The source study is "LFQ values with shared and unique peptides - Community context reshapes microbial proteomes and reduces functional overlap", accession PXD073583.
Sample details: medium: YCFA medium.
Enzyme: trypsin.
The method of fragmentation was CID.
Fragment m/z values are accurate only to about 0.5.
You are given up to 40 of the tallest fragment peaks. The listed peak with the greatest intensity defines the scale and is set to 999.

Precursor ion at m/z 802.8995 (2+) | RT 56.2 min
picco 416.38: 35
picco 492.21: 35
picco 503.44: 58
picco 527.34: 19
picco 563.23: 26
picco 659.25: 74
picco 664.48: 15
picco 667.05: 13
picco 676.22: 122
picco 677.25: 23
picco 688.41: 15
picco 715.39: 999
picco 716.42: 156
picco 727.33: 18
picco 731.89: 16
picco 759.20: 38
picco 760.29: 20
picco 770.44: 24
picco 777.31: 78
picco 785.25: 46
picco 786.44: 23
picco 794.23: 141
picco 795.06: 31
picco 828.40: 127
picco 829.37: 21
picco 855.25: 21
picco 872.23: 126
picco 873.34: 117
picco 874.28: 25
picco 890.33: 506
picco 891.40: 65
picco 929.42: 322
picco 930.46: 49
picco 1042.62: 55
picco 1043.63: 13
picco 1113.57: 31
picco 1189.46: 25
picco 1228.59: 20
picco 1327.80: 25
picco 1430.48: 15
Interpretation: YNVDAITLPDSPSGR
Estimated confidence: 0.99
Other possibilities: none
Mods: none
Chemical formula: C69H109N19O25
Monoisotopic mass: 1603.7842 Da
Matched intensity: 84%
Bonds covered: 9 of 14
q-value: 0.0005
Precursor neutral mass: 1603.784 Da
Peak assignments: y4 (416.38) | b4 (492.21) | y5 (503.44) | b5 (563.23) | b6-NH3 (659.25) | b6 (676.22) | b6 M+1 (677.25) | y7 (715.39) | y7 M+1 (716.42) | b7-H2O (759.20) | b7 (777.31) | y8 (828.40) | y8 M+1 (829.37) | b8-H2O (872.23) | b8 (890.33) | b8 M+1 (891.40) | y9 (929.42) | y9 M+1 (930.46) | y10 (1042.62) | y10 M+1 (1043.63) | y11 (1113.57) | b11 (1189.46) | y12 (1228.59) | y13 (1327.80)